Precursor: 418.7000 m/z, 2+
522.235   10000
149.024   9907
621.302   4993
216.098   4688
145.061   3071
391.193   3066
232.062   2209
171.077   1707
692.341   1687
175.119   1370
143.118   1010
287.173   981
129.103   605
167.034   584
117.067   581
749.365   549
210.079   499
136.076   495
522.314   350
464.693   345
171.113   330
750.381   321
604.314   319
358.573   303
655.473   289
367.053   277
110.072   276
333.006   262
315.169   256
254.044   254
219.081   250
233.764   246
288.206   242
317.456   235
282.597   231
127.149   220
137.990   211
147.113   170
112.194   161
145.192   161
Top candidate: SGAVMSER (99%)
Formula: C32H57N11O13S
Error: -0.4 ppm
Protein: C-Jun-amino-terminal kinase-interacting protein 4 (SPAG9, O60271)
Assigned peaks:
a2 117.07
int. AV-CO 143.12
b2 145.06
int. AV 171.11
y1 175.12
b3 216.10
int. MS 219.08
a4 287.17
b4 315.17
y3 391.19
y4 522.24
y5 621.30
y6 692.34
y7 749.37

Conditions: The sample derives from Homo sapiens. These are HCD spectra.